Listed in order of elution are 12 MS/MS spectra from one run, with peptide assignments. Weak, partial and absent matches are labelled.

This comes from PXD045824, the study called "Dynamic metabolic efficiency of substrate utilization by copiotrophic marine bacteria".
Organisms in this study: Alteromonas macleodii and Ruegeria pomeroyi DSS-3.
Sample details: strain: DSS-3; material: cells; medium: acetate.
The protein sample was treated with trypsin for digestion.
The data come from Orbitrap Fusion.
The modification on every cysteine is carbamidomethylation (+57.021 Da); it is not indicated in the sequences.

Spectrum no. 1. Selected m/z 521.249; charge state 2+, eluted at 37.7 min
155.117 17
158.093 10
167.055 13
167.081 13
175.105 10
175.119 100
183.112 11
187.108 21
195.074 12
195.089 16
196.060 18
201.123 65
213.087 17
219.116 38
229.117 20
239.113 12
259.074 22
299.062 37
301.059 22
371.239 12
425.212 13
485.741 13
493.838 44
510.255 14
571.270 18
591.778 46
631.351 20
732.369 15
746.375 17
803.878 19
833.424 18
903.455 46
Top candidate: unidentified

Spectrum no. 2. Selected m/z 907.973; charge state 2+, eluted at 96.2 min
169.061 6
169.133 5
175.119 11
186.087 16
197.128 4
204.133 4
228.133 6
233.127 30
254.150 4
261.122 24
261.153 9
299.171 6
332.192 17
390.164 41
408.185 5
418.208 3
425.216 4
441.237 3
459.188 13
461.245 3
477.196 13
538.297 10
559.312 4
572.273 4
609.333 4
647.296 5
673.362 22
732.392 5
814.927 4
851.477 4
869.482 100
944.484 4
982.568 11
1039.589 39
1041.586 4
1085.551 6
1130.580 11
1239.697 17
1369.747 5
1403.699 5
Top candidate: GQPYESLGLPVGGNIAGGK as its M+1 isotope
Posterior probability: 0.90
Not ruled out: none found
Formula: C80H128N22O26 | Order not fixed by the main ion series: G1-Q2, P3-E5, S6-L7, P10-V11, N14-I15, G18-K19
Peak identities: 204.133 -> y2, 261.153 -> y3, 332.192 -> y4, 559.312 -> y6, 673.362 -> y8, 869.482 -> y10, 982.568 -> y11, 1039.589 -> y12, 1239.697 -> y14, 814.927 -> y17++, 186.087 -> b2, 169.061 -> b2-NH3, 169.133 -> int PV-CO, 197.128 -> int PV, 228.133 -> int NI, 233.127 -> int PY-CO, 254.150 -> int PVG, 261.122 -> int PY, 299.171 -> int NIA, 390.164 -> int PYE, 425.216 -> int PVGGN, 477.196 -> int PYES, 538.297 -> int PVGGNI

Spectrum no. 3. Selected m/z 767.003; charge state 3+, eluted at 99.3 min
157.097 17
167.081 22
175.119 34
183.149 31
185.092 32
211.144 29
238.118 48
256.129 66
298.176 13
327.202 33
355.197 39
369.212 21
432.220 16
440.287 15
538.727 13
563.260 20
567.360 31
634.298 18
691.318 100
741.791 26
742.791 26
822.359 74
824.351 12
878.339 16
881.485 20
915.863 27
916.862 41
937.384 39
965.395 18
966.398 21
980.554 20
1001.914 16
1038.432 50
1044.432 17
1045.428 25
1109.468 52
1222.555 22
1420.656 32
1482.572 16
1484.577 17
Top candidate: no reliable match

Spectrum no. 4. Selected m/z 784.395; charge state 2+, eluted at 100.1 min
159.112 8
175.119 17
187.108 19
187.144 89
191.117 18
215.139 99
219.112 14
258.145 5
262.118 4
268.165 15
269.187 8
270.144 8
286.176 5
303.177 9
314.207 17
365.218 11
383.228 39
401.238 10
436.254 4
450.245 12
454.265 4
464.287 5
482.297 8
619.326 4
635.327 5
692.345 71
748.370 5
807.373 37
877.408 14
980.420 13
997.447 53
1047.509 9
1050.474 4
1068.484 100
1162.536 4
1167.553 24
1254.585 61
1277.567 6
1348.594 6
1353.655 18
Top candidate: no reliable match

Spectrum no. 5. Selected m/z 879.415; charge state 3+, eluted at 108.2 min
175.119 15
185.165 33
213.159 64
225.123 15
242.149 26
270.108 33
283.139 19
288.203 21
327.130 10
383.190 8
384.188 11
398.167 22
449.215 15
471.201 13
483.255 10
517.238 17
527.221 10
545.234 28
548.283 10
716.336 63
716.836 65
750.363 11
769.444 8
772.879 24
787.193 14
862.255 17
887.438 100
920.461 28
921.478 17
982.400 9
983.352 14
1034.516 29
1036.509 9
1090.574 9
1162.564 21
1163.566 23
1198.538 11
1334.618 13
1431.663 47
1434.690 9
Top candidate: no peptide assigned
Some peaks fit a peptide that may have been co-isolated: LVLPGDGAFPACAAELR, 2+, precursor 878.95. Ions: 175.119 -> y1, 213.159 -> b2, 288.203 -> y2, 887.438 -> y8, 1034.516 -> y9, 1162.564 -> y11, 1334.618 -> y13, 1431.663 -> y14

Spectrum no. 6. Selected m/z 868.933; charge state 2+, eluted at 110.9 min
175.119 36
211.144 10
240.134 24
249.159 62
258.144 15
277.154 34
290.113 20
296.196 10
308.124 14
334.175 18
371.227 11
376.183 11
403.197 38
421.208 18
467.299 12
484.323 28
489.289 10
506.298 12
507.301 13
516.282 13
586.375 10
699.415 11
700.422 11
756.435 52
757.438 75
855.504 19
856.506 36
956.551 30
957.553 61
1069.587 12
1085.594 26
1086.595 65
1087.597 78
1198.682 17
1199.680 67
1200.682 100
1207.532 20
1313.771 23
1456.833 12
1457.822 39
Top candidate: unknown

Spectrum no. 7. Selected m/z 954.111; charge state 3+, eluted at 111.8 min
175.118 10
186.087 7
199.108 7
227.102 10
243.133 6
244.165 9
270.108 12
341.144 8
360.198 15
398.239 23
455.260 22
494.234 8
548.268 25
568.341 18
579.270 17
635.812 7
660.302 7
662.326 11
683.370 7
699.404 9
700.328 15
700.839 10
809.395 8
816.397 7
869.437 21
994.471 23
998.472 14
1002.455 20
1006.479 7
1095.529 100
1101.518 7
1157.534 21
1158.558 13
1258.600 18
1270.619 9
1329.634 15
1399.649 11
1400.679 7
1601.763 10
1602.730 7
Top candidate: unidentified

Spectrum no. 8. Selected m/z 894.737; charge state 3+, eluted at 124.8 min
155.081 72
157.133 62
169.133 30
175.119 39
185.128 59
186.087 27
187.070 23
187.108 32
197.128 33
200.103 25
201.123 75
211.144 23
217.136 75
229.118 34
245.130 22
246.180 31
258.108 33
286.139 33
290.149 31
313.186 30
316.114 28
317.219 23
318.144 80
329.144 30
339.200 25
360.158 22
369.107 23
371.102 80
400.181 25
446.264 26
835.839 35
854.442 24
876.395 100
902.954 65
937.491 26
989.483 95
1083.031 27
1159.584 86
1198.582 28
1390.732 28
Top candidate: unidentified

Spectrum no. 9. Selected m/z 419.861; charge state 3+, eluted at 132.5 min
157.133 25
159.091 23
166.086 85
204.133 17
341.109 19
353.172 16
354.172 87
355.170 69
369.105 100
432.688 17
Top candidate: none found

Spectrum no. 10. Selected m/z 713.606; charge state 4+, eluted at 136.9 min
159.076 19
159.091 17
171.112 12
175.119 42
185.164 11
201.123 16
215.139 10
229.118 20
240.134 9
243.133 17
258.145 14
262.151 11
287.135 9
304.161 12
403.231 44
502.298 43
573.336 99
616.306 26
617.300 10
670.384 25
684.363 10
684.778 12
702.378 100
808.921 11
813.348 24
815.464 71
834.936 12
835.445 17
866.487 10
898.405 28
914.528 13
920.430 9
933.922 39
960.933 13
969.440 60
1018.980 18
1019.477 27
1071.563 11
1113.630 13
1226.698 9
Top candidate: unknown

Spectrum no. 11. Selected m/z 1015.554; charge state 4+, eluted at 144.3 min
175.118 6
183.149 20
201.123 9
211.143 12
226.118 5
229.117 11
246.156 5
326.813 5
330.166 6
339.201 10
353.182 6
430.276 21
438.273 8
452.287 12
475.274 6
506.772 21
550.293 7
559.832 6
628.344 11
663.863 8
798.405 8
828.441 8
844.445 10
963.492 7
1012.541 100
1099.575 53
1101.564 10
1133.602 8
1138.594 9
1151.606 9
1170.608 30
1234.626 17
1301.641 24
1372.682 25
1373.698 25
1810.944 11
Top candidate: no reliable match

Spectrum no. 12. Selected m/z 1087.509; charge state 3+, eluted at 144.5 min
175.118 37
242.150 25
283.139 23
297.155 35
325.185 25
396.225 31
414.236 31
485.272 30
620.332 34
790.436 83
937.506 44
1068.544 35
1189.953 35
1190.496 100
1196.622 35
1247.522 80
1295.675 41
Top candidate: none found